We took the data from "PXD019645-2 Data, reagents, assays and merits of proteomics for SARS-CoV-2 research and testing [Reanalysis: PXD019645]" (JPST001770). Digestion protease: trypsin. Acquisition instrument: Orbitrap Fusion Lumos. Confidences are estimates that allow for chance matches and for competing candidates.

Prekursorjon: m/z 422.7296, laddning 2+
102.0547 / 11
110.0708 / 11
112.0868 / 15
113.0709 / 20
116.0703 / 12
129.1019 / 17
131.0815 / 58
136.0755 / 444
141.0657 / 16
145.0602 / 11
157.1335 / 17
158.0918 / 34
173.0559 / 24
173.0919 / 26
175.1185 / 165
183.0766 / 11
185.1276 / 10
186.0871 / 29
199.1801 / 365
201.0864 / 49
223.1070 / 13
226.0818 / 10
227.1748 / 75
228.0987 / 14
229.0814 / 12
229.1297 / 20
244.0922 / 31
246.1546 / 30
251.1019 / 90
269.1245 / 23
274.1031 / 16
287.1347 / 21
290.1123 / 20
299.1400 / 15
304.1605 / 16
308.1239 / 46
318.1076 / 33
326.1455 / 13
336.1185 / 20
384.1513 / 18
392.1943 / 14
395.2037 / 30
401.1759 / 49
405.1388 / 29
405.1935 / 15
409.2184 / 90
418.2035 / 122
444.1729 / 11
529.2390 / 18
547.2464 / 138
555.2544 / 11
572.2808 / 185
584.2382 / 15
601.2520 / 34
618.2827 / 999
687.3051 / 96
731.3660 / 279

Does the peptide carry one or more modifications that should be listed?
No, none.

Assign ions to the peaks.
ion	m/z
y(1) +R	175.1185
y(2) +E	304.1605
y(3) +N	418.2035
y(4) +E	547.2464
y(5) +A	618.2827
y(6) +L	731.3660
b(2) +LL	227.1748
y(1)-NH3	158.0918
y(2)-NH3	287.1347
y(3)-NH3	401.1759
y(4)-H2O	529.2390
y(5)-NH3	601.2520
a(2)	199.1801
int. LA-CO	157.1335
int. AE-CO	173.0919
int. AE-H2O	183.0766
int. LA	185.1276
int. AE	201.0864
int. EN-H2O	226.0818
int. EN	244.0922
int. AENE	444.1729
Imm-E	102.0547
Imm-R-NH3	112.0868

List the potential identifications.
LLAENER (confidence 85%); alternatively IIAENER (confidence 10%)
I/L variants: identical fragment masses.

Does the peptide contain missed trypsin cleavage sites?
Count: 0.

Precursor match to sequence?
The calculated m/z is 422.7298, so the error is -0.5 ppm.

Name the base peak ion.
You are looking at y(5) at m/z 618.2827, which corresponds to the last 5 residues (AENER), charge 1+.